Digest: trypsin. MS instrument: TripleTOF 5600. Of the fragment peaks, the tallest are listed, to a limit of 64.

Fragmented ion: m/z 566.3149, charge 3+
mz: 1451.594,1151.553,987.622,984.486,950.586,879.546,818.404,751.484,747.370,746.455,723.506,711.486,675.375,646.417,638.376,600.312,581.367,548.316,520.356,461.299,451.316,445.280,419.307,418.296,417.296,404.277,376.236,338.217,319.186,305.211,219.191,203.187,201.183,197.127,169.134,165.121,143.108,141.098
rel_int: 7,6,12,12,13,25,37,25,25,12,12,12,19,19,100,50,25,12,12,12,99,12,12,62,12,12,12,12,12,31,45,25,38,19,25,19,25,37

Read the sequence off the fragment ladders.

Given a precursor m/z of 566.3149 and a charge of 3+, the neutral mass equals 1695.923 Da.

y series, reading in from the C-terminus, initial value water plus a proton (19.018):
y1 451.316: +432.298 = K(+304.21)
y2 600.312: +148.996 = C(+45.99)
y3 747.370: +147.058 = F
y4 818.404: +71.034 = A
From the last y ion to the whole peptide (MH+): 878.53 = an unread stretch

b ladder (N-terminus first), start = proton (1.007):
b1 418.296: +417.289 = L/I with the terminal +304.21
b2 581.367: +163.071 = Y
b3 638.376: +57.009 = G

Between the cleavages of b 638.376 and y 818.404, by the precursor mass: 241.16 = perhaps L/I + Q (order unknown)

Reading, N- to C-terminus: [iTRAQ8plex]-LYG<gap 241.16>AFC[Methylthio]K[iTRAQ8plex] (unresolved stretches are given as masses). I and L are not distinguished.

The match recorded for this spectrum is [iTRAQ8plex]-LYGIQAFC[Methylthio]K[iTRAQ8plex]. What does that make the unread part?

241.16 Da is IQ, whose residues add up to 241.143.
Total: 1695.930 Da calculated, 1695.923 Da from the precursor.

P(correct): 99%
Peak assignments:
b3+ 638.38
y1+ 451.32
b1+ 418.30
y2+ 600.31
y4+ 818.40
tag ion 305.21
b2+ 581.37
y3+ 747.37